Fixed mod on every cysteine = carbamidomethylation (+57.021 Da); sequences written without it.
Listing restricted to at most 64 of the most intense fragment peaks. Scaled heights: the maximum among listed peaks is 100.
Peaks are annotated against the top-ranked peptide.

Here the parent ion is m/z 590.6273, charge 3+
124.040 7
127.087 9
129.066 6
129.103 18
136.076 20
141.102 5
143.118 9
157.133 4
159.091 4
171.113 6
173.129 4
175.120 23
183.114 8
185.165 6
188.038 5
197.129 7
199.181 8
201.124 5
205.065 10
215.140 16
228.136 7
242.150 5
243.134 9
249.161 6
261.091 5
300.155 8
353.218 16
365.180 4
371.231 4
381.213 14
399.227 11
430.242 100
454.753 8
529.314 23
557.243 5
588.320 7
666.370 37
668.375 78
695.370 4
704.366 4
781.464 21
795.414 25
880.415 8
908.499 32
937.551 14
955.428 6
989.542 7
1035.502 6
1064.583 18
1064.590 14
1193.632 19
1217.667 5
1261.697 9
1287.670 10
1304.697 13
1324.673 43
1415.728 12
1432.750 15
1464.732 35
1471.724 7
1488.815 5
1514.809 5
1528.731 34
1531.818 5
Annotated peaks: 129.066 -> b2, 143.118 -> internal GL-CO, 171.113 -> internal GL, 175.120 -> y1, 197.129 -> internal VP, 205.065 -> internal GM(ox), 215.140 -> internal LE-CO, 228.136 -> internal GLG, 242.150 -> b3, 243.134 -> internal LE, 261.091 -> internal ME, 399.227 -> internal EGVL, 430.242 -> y4, 454.753 -> y8++, 529.314 -> y5, 588.320 -> y11-H2O++, 666.370 -> y6, 795.414 -> y7, 908.499 -> y8, 1064.583 -> y10, 1193.632 -> y11, 1324.673 -> y12, 1464.732 -> y14-CH4SO, 1528.731 -> y14
Match: AGLGM(ox)MEGVLEHVPSAR - 60%; alternatively AGLGMM(ox)EGVLEHVPSAR - 40%
Positional isomers that this scan does not fully resolve.
Precursor neutral mass: 1768.860 Da

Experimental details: The sample is from Enterobacter cloacae. Recorded for this sample: strain: ATCC 23355; material: cell lysate; extract: streptavidin enrichment of click-labelled proteins. Proteins were digested with trypsin. The data come from Q Exactive Plus. Multiply charged fragments may be listed at their singly charged m/z, since the data were charge-deconvoluted.